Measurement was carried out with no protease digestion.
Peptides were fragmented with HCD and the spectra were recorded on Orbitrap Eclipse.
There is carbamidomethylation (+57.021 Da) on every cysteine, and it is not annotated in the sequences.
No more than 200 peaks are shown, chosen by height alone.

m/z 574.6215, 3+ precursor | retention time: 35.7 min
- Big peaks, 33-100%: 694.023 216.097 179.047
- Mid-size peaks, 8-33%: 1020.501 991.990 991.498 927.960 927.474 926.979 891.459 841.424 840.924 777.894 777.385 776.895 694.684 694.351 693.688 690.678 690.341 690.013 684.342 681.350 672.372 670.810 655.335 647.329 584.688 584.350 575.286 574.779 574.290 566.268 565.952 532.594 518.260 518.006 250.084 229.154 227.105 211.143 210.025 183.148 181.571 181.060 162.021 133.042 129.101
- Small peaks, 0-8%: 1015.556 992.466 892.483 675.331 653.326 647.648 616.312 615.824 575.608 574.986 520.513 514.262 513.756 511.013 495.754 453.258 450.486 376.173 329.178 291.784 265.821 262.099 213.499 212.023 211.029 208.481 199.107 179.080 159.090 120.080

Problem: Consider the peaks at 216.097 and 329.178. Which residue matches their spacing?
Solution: The gap amounts to 113.081; the matching residue is leucine or isoleucine (L/I) at residue mass 113.084.

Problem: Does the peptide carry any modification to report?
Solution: Negative.

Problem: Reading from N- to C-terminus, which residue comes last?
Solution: C, that is, cysteine.

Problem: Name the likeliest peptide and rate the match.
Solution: TNLKKCSTSPLLEAC (0.99)

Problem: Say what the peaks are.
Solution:
- immonium C(cam), 133.042
- y1, 179.047
- b2, 216.097
- y2, 250.084
- b3, 329.178
- b11++, 615.824
- b12++, 672.372
- y6-H2O, 684.342
- b9, 1020.501

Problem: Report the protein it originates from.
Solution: Lactotransferrin (LTF, P02788), residues 691 to 705.

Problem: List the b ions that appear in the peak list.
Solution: b2, b3, b9, b11 and b12.

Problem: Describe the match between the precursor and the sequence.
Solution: Using the theoretical m/z of 574.6235, one obtains an error of -3.6 ppm.

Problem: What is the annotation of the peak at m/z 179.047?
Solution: The peak at m/z 179.047 is assigned to y1, which represents the last residue (C), charge 1+.